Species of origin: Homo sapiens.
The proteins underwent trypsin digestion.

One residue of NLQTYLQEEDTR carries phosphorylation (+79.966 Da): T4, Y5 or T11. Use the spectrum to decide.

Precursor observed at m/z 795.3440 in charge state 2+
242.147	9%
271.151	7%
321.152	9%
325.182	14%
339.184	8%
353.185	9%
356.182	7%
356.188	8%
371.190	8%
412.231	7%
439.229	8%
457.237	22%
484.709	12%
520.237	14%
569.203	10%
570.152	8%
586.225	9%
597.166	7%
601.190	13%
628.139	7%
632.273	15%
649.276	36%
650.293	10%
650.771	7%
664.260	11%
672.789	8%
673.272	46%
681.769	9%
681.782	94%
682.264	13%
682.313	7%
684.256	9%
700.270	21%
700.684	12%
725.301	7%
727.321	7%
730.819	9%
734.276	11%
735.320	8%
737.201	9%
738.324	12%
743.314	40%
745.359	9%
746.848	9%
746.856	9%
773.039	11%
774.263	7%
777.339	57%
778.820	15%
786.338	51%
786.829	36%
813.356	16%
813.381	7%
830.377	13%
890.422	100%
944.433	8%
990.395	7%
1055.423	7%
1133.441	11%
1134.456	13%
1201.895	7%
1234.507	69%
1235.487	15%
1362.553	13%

The fragment evidence, b4+ at 457.237 and y8+ at 1133.441, agrees with Y5 but not with T4. A modification at Y5 accounts for y5+ at 649.276, y6+ at 777.339 and y7+ at 890.422, whereas one at T11 does not. Modification site Y5, peptide NLQTY[+79.9663]LQEEDTR.

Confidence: near certain, 99%
Ion assignments: 890.42: y7+; 681.78: y10++; 1234.51: y9+; 777.34: y6+; 786.34: parent-H2O++; 673.27: y10-NH3++; 649.28: y5+; 786.83: parent-NH3++; 457.24: b4+; 700.27: b5+; 813.36: b6+; 520.24: y4+; 1362.55: y10+; 682.26: b5-H2O+; 738.32: y11++; 1133.44: y8+; 353.19: int(LQE-H2O); 586.23: int(LQTY[+79.9663]); 371.19: int(LQE); 356.19: b3+; 439.23: b4-H2O+